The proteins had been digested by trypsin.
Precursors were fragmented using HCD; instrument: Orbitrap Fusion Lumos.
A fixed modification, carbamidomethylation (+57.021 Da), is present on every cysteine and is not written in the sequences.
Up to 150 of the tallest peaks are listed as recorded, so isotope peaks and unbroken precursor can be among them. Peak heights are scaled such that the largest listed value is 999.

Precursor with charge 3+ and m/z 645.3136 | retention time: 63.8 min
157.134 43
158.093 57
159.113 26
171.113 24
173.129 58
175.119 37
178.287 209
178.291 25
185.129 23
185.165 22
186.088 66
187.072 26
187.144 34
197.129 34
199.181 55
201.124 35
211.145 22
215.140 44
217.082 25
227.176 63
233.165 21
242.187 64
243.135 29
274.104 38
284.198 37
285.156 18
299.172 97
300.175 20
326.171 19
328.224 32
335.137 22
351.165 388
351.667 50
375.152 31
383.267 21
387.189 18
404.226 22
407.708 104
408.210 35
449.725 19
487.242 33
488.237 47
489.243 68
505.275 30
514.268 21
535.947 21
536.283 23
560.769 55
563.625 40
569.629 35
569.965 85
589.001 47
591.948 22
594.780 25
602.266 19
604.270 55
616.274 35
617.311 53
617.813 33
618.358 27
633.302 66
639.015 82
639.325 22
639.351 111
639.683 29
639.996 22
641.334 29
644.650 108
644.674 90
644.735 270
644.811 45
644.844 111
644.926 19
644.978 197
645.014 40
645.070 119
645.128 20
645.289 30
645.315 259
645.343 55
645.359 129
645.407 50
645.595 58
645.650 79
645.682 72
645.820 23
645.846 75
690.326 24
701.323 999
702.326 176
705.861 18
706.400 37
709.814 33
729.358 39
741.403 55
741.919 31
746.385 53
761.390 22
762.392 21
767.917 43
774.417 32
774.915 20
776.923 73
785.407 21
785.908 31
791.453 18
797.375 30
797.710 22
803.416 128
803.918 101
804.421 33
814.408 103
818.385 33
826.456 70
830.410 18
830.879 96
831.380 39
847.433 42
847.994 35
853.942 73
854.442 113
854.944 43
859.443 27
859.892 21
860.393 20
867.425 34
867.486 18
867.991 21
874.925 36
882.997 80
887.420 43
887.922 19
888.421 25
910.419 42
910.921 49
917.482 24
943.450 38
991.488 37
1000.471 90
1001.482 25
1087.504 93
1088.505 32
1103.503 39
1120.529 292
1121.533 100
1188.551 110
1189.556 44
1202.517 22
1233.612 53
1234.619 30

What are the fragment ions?
| m/z | ion |
|---|---|
| 701.32 | y6 |
| 351.17 | y6++ |
| 1120.53 | b11 |
| 645.32 | p+++ |
| 702.33 | y6 isotope |
| 1188.55 | y11 |
| 407.71 | y7++ |
| 814.41 | y7 |
| 1121.53 | b11 isotope |
| 299.17 | b3 |
| 1087.50 | y10 |
| 1000.47 | y9 |
| 489.24 | y4 |
| 633.30 | b6 |
| 186.09 | b2 |
| 158.09 | a2 |
| 604.27 | y5 |
| 746.39 | b7 |
| 1233.61 | b12 |
| 351.67 | y6++ isotope |
| 1189.56 | y11 isotope |
| 215.14 | int. IT |
| 157.13 | int. AI-CO |
| 847.43 | b8 |
| 1103.50 | b11-NH3 |
| 729.36 | b7-NH3 |
| 274.10 | int. SGE |
| 943.45 | y8 |
| 991.49 | b10 |
| 175.12 | y1 |
| 874.93 | y16++ |
| 408.21 | y7++ isotope |
| 616.27 | b6-NH3 |
| 187.14 | int. IT-CO |
| 197.13 | int. IT-H2O |
| 818.39 | y15++ |
| 1088.51 | y10 isotope |
| 375.15 | int. TSGE |
| 1234.62 | b12 isotope |
| 797.38 | y7-NH3 |
| 243.14 | int. EL |
| 187.07 | int. GE |
| 1001.48 | y9 isotope |
| 594.78 | y11++ |
| 171.11 | int. IG |
| 185.13 | int. AI |
| 211.15 | int. LP |
| 335.14 | int. GNY |
| 300.18 | b3 isotope |
| 326.17 | int. LPD |
| 387.19 | int. SGEL |
| 830.41 | b8-NH3 |
| 285.16 | int. IGN |

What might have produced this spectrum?
* NAIGNYITSGELPDENAR (near certain)

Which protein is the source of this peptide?
AMP nucleosidase (amn, P0AE13), residues 30 to 47.

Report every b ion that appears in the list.
b2, b3, b6, b7, b8, b10, b11 and b12.